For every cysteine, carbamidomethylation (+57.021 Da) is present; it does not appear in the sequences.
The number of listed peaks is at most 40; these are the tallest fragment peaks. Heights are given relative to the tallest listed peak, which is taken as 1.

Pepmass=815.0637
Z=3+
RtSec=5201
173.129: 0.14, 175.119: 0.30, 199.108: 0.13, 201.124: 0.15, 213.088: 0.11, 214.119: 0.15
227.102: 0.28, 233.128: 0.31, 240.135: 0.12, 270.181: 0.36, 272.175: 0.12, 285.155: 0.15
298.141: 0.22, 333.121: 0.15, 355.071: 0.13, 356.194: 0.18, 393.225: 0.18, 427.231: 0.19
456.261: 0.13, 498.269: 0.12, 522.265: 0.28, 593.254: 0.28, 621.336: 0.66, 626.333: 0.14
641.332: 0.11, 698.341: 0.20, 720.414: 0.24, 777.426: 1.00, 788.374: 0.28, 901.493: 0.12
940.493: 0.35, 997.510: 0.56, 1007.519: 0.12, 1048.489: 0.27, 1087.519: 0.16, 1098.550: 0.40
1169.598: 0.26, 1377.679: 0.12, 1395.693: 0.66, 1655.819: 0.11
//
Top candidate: GVLWGGAM(ox)PYPEATGYGVVEFAR
Probability: 0.99
Modified residues: oxidation on M8
Molecular formula: C113H163N27O32S
Calculated monoisotopic mass: 2442.1678 Da
Mass error: +0.6 ppm
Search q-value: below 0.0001
Species: Ectocarpus siliculosus
Observed mass: 2442.169 Da
Order not shown by the fragments: G1-L3, G5-A7, P9-Y10, P11-E12, F21-A22
Peak annotations:
y1	175.119
y3	393.225
y4	522.265
y5	621.336
y6	720.414
y7	777.426
y8	940.493
y9	997.510
y10	1098.550
y11	1169.598
y13	1395.693
y13 2+	698.341
y15	1655.819
y20 2+	1087.519
b3	270.181
b4	456.261
b7	641.332
b8	788.374
b10	1048.489
y13-H2O	1377.679
PE-CO internal	199.108
PE internal	227.102
PEA internal	298.141
GGAM(ox) internal	333.121

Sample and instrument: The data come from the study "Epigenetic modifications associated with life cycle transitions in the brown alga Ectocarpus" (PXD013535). The origin of the sample is Ectocarpus siliculosus. Conditions of this sample: strain: Ec32; material: histones from isolated nuclei; extract: acid-extracted histones, SDS-PAGE gel band, protease digest. The digestion used trypsin. The instrument in this experiment was Q Exactive HF-X; ions were fragmented by HCD.